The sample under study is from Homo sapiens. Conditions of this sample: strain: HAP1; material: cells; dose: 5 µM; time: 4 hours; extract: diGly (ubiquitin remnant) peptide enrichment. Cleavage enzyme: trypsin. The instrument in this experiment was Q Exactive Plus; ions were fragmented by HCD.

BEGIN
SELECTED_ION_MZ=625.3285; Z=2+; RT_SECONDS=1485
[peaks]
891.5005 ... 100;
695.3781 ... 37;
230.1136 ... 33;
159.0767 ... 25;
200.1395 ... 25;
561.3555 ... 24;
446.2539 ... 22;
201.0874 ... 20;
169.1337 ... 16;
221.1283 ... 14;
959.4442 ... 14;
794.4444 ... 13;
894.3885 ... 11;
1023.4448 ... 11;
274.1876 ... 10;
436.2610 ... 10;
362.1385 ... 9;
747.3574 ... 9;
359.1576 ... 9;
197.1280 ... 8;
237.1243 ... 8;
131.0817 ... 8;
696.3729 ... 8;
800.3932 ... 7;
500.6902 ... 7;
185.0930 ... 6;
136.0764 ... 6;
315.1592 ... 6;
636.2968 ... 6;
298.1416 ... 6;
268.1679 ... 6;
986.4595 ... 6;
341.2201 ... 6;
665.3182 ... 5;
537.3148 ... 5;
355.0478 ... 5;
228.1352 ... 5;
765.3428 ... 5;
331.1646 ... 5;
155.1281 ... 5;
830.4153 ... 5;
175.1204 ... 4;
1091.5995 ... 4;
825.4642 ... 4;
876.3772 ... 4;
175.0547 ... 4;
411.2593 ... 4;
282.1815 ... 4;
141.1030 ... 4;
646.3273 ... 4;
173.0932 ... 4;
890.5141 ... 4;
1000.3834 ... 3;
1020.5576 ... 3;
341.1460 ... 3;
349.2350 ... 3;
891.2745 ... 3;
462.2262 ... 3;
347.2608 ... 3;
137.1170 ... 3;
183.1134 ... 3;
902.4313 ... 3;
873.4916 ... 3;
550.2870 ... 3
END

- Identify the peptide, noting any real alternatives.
  - SAAEPVASTPASR[Label:13C(6)] 0.99

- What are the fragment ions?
  131.0817 a2
159.0767 b2
169.1337 internal PV-CO
173.0932 internal AE-CO
197.1280 internal PV
201.0874 internal AE
230.1136 b3
268.1679 y2
298.1416 internal AEP
331.1646 a4
341.1460 b4-H2O
359.1576 b4
436.2610 y4
446.2539 y9²⁺
537.3148 y5
695.3781 y7
794.4444 y8
873.4916 y9-H2O
891.5005 y9

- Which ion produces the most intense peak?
  m/z 891.5005 is labelled y9, which refers to the last 9 residues (PVASTPASR), charge 1+.

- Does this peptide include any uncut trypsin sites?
  Count: 0.